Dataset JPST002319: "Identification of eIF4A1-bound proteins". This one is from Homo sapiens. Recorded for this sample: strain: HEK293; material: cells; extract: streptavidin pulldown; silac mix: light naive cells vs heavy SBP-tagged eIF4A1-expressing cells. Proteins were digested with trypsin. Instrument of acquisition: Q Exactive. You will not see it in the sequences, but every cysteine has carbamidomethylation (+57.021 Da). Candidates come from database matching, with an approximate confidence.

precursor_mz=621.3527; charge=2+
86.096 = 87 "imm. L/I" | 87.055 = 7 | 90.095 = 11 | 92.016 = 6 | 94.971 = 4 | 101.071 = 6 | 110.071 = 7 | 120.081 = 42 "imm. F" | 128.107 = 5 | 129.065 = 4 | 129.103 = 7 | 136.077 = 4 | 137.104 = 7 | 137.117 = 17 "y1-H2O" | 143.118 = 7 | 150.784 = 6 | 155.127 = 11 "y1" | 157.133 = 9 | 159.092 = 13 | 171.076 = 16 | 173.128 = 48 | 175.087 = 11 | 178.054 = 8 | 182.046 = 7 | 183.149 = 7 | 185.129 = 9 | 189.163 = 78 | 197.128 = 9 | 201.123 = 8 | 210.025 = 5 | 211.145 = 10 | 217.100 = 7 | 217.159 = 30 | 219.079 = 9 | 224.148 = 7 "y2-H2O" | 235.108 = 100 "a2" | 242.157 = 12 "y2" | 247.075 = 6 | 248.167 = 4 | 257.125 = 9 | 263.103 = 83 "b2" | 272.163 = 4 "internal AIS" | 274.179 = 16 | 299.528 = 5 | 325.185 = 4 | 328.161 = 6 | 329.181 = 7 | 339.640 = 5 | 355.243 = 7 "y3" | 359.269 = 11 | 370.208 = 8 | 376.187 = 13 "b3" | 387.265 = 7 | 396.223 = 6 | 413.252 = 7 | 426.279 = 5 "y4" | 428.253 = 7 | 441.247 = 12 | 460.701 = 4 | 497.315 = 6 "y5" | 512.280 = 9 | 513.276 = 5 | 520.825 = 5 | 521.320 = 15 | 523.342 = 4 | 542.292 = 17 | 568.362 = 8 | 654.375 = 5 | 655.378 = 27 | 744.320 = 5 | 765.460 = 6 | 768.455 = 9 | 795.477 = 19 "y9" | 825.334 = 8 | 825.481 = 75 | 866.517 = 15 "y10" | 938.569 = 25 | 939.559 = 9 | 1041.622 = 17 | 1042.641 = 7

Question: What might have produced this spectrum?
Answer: DFLAGGIAAAISK(+8) (99%)

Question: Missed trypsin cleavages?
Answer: It has none.

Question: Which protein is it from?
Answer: ADP/ATP translocase 3 (SLC25A6, P12236), residues 11 to 23.